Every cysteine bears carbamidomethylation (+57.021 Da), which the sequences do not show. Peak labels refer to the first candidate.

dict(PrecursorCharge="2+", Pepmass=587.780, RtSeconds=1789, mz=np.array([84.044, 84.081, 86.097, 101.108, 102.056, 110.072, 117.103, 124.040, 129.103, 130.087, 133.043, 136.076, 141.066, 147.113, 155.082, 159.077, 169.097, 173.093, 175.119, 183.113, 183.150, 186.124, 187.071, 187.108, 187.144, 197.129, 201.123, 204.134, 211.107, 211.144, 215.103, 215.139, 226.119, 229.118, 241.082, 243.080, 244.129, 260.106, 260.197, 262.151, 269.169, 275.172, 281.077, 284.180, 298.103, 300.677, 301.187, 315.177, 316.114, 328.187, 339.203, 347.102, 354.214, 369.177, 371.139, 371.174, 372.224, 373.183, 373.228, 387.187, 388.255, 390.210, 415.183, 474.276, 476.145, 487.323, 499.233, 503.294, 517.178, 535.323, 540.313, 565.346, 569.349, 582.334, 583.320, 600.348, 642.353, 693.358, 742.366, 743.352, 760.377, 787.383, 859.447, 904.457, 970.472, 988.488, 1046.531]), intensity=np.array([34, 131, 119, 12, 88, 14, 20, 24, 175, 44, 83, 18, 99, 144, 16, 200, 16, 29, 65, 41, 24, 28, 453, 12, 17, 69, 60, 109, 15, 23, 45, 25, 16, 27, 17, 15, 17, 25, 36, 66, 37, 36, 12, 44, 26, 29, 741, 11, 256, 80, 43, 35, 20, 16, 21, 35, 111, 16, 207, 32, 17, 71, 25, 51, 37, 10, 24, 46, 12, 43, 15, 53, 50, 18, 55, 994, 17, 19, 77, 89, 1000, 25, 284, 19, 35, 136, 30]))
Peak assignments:
mz,ion
175.12,y1
262.15,y2
390.21,y3
503.29,y4
600.35,y5
300.68,y5++
760.38,y6
859.45,y7
988.49,y8
187.07,b2
316.11,b3
415.18,b4
373.18,y3-NH3
582.33,y5-H2O
583.32,y5-NH3
742.37,y6-H2O
743.35,y6-NH3
970.47,y8-H2O
298.10,b3-H2O
159.08,a2
387.19,a4
183.15,internal PL-CO
201.12,internal EV-CO
211.11,internal EV-H2O
211.14,internal PL
229.12,internal EV
260.11,internal VC
339.20,internal PLQ
371.17,internal CPL
499.23,internal CPLQ
84.04,imm. E-H2O
86.10,imm. L/I
102.06,imm. E
133.04,imm. C(cam)
Likeliest peptide: GEEVCPLQSR - 99%
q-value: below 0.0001
From protein: 4-diphosphocytidyl-2-C-methyl-D-erythritol kinase (ispE, A0A0B7GUZ6)
Location: 154-163
Observed mass: 1173.545 Da

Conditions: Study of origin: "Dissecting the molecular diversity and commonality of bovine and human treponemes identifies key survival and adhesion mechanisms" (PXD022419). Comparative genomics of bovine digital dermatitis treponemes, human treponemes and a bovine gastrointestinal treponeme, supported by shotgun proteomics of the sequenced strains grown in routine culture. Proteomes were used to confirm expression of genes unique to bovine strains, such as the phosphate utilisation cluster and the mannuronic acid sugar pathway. The sample: organism: Treponema phagedenis; material: cell pellet. Enzymatic digestion was performed using trypsin. The experiment used Q Exactive as its mass spectrometer.